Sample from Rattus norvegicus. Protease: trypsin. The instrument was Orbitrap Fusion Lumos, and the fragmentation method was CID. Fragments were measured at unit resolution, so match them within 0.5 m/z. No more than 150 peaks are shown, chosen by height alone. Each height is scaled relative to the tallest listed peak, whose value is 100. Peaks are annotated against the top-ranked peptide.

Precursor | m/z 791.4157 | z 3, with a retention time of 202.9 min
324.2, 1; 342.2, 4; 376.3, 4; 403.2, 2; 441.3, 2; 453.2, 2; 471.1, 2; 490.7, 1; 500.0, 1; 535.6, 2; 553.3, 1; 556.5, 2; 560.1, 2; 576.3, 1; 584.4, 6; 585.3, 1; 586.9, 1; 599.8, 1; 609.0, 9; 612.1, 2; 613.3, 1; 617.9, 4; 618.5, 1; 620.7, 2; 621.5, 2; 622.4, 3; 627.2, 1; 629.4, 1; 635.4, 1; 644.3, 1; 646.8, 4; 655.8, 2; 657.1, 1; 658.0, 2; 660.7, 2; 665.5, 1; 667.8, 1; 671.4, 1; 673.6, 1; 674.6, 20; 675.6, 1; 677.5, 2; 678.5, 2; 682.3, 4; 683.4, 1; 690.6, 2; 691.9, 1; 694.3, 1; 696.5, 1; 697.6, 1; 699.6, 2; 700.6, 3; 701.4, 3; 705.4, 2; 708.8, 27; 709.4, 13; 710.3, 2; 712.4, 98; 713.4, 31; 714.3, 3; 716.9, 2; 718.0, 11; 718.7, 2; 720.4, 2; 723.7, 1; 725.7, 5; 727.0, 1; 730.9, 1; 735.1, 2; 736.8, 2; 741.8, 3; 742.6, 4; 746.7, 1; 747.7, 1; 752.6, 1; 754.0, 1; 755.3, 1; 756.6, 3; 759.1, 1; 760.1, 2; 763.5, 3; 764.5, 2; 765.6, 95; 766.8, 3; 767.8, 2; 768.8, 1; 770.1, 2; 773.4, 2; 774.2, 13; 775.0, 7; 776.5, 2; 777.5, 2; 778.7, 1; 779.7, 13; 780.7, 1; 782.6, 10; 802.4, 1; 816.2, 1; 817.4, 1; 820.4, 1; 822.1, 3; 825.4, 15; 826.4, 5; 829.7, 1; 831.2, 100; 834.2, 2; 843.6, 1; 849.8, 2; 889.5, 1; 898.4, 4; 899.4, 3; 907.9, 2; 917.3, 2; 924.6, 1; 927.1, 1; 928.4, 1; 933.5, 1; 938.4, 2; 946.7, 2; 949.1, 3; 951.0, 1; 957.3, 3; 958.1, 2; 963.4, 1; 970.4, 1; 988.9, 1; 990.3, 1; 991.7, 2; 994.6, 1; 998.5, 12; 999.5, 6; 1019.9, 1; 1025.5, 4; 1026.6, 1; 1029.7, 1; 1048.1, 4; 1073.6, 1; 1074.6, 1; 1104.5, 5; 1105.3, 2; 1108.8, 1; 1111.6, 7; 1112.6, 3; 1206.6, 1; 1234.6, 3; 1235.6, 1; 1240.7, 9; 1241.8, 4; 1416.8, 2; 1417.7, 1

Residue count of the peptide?
Its length is 19 residues.

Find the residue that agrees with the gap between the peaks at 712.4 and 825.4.
The two peaks differ by 113.0; this matches leucine or isoleucine (L/I), residue mass 113.1.

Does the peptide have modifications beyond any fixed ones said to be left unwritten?
Yes. To report: a TMT 6/10/11-plex tag on the N-terminus.

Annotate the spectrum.
712.4: y6; 825.4: y7; 1025.5: y9; 701.4: b4; 1234.6: b9; 617.9: b9 2+; 674.6: b10 2+; 718.0: b11 2+; 774.2: b12 2+; 831.2: b13 2+; 609.0: b9-H2O 2+; 1416.8: b11-H2O; 708.8: b11-H2O 2+; 765.6: b12-H2O 2+; 713.4: y6 iso1; 826.4: y7 iso1; 1026.6: y9 iso1; 1235.6: b9 iso1; 1417.7: b11-H2O iso1

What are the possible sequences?
#1 [TMT6plex]-TEQLTDSTEISLLPPDIDR [0.99]

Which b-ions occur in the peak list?
b4, b9, b10, b11, b12 and b13.

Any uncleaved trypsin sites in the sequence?
No site was missed.

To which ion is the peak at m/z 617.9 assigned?
Peak m/z 617.9 -> b9 2+: the first 9 residues (TEQLTDSTE), charge 2+.